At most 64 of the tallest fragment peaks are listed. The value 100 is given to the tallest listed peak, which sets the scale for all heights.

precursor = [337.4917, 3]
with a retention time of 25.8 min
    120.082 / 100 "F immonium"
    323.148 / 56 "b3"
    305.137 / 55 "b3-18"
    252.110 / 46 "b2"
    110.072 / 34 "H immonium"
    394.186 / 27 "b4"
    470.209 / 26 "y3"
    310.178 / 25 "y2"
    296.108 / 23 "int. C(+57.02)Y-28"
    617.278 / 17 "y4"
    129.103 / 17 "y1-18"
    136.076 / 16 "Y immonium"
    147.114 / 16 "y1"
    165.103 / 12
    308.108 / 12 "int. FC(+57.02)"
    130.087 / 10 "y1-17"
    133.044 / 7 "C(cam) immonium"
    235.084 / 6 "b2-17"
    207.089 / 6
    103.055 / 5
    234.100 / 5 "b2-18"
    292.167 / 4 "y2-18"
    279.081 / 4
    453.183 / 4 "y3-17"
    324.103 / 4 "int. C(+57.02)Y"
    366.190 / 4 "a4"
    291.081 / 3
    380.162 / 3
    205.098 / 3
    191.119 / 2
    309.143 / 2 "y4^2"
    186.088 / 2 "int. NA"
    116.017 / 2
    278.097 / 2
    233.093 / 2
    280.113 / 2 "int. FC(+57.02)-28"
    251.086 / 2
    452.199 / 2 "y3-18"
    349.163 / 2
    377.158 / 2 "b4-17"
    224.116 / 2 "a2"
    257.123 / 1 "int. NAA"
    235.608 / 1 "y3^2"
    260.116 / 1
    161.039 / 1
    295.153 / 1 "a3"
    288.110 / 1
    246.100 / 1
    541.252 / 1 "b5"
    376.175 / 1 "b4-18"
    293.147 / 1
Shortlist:
  HNAAFC(+57.02)YK (confidence 99%)
Modified residues: carbamidomethylation on C6 | Formula: C45H63N13O12S | Monoisotopic mass: 1009.4440 Da | Bonds covered: 6 of 7 | Source protein: Sorbitol dehydrogenase (SORD, Q00796) | Location: 135-142 | Order taken from the database: H1-N2

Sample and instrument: Sample species: Homo sapiens. Sample details: method: Q Exactive, LC-MS/MS. The protease here was trypsin. The spectra were recorded with HCD fragmentation.